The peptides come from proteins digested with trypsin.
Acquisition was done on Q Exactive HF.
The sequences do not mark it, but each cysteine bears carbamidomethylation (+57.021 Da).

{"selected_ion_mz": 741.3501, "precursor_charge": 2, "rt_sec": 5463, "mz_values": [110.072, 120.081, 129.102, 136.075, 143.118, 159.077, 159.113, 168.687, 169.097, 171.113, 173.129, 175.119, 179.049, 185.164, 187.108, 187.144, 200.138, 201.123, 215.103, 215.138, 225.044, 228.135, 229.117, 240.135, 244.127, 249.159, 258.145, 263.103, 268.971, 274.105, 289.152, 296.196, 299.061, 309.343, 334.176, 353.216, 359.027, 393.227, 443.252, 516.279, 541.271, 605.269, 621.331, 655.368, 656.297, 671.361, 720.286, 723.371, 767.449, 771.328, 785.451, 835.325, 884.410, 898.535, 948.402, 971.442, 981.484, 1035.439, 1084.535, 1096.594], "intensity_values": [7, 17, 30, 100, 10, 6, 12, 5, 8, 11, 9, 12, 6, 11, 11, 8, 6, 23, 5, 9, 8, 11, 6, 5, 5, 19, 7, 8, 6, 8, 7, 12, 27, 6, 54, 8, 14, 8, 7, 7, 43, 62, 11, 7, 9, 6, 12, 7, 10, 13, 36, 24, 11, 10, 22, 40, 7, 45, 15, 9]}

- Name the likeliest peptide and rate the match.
  GLYLSIDDPEGM(ox)R
Conf.: 0.99

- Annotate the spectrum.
  175.119 is y1, 605.269 is y5, 835.325 is y7, 948.402 is y8, 1035.439 is y9, 656.297 is y11++, 171.113 is b2, 334.176 is b3, 541.271 is y5-CH4SO, 771.328 is y7-CH4SO, 884.410 is y8-CH4SO, 971.442 is y9-CH4SO, 516.279 is b5-H2O, 143.118 is a2, 136.075 is immonium Y
Probably co-isolated: VTLELGGKSPNIILPDANLKK (3+, m/z 740.77): 201.123 is b2, 443.252 is b4, 785.451 is y7, 898.535 is y8, 1096.594 is b11